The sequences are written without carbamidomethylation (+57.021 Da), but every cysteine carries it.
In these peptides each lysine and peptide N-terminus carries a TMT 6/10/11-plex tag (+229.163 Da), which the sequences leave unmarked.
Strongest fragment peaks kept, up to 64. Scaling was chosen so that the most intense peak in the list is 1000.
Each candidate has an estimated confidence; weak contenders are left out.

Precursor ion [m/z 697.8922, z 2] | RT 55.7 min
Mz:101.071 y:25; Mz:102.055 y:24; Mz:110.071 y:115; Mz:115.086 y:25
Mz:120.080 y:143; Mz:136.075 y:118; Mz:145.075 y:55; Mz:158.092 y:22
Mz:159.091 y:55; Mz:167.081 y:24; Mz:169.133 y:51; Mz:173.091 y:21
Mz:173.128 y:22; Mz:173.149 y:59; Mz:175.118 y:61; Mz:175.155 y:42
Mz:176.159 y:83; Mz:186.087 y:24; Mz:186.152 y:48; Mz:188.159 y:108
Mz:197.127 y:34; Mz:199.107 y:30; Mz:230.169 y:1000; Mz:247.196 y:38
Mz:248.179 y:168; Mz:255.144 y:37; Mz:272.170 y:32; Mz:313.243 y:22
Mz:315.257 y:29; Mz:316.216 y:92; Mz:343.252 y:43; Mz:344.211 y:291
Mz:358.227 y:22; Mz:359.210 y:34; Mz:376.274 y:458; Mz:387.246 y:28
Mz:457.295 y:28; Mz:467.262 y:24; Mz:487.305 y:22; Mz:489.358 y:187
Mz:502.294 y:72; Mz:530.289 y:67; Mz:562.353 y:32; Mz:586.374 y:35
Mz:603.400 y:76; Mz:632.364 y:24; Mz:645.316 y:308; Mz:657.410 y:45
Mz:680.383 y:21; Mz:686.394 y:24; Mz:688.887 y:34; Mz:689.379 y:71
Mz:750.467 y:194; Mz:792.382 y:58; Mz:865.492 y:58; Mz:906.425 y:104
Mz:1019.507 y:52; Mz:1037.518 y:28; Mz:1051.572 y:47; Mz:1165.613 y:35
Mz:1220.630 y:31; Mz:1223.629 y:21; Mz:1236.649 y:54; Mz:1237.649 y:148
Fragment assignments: 376.274 [y(1) +K] | 489.358 [y(2) +L] | 603.400 [y(3) +N] | 750.467 [y(4) +F] | 865.492 [y(5) +D] | 1051.572 [y(6) +W] | 344.211 [b(1) +N] | 530.289 [b(2) +W] | 645.316 [b(3) +D] | 792.382 [b(4) +F] | 906.425 [b(5) +N] | 1019.507 [b(6) +L] | 586.374 [y(3)-NH3] | 316.216 [a(1)] | 502.294 [a(2)] | 688.887 [precursor-H2O++] | 689.379 [precursor-NH3++] | 120.080 [immonium F] | 159.091 [immonium W] | 230.169 [intact tag]
Hits:
1) NWDFNLK - 99%
Mods: only the fixed ones; Chemical formula: C60[13C]8H101N13[15N]2O16; Calculated mass: 1393.7760 Da; Precursor mass error: -4.4 ppm; Intensity explained: 63%; Bonds covered: 6 of 6; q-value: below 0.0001; Protein: Rho GTPase-activating protein 25 (Arhgap25, Q8BYW1); Position in protein: 8-14; Protein's organism: Mus musculus; Residues the ladder does not order: none

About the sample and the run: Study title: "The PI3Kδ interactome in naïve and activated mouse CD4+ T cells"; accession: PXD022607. Biological source: Mus musculus. Enzyme used for proteolysis: trypsin. Which instrument and fragmentation? Q Exactive Plus and HCD.